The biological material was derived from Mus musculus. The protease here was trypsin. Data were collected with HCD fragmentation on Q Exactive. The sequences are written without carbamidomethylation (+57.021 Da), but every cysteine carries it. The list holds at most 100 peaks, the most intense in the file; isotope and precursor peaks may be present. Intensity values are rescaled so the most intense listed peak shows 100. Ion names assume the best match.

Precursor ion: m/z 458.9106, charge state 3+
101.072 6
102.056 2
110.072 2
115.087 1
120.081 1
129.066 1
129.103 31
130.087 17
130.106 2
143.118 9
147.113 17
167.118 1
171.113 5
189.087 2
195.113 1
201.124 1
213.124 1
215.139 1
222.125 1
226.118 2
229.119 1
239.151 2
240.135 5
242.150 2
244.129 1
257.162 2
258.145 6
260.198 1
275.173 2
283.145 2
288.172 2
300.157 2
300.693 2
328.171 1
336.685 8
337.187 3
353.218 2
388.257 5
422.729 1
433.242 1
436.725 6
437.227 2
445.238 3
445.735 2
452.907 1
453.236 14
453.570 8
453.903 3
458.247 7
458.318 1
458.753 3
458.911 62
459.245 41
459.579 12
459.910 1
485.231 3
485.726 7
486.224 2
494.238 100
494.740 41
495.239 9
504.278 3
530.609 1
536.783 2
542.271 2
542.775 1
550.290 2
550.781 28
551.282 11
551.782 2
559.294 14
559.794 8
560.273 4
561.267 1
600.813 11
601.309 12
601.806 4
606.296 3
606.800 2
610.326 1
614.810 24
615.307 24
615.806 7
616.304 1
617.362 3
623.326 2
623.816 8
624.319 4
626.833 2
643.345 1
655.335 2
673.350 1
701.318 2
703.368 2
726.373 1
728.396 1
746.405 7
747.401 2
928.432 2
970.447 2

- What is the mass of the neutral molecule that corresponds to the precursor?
  That works out to 1373.710 Da: (m/z − 1.00728) × 3.

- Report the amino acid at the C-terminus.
  Lysine [K].

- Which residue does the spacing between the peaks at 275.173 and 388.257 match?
  A residue mass of 113.084, that of leucine or isoleucine (L/I), matches the observed gap of 113.084.

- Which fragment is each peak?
  494.238  b(8) 2+
458.911  prec 3+
494.740  b(8) 2+ isotope
459.245  prec 3+ isotope
129.103  y(1)-H2O
550.781  b(9) 2+
615.307  b(10) 2+ isotope
614.810  b(10) 2+
130.087  y(1)-NH3
147.113  y(1)
453.236  prec-NH3 3+
601.309  y(10)-H2O 2+ isotope
459.579  prec 3+ 2nd isotope
600.813  y(10)-H2O 2+
551.282  b(9) 2+ isotope
495.239  b(8) 2+ 2nd isotope
336.685  b(5) 2+
453.570  prec-NH3 3+ isotope
615.806  b(10) 2+ 2nd isotope
485.726  b(8)-NH3 2+
101.072  imm. Q
436.725  b(7) 2+
258.145  y(2)-NH3
388.257  y(3)
601.806  y(10)-H2O 2+ 2nd isotope
453.903  prec-NH3 3+ 2nd isotope
337.187  b(5) 2+ isotope
606.296  b(10)-NH3 2+
485.231  b(8)-H2O 2+
102.056  imm. E
257.162  y(2)-H2O
486.224  int EDLQ
242.150  int LQ
606.800  b(10)-NH3 2+ isotope
551.782  b(9) 2+ 2nd isotope
970.447  b(8)-NH3
437.227  b(7) 2+ isotope
655.335  b(5)-NH3
703.368  y(6)
275.173  y(2)
130.106  y(1)-H2O isotope
542.271  b(9)-NH3 2+
201.124  int DL-CO
542.775  b(9)-NH3 2+ isotope
616.304  b(10) 2+ 3rd isotope
452.907  prec-H2O 3+
229.119  int DL
328.171  b(5)-NH3 2+
459.910  prec 3+ 3rd isotope
726.373  b(6)-NH3

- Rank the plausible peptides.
  RLMRDAEDLQK
Match confidence: 0.99
Alternative assignments: nothing close

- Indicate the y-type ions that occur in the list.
  y1, y2, y3 and y6.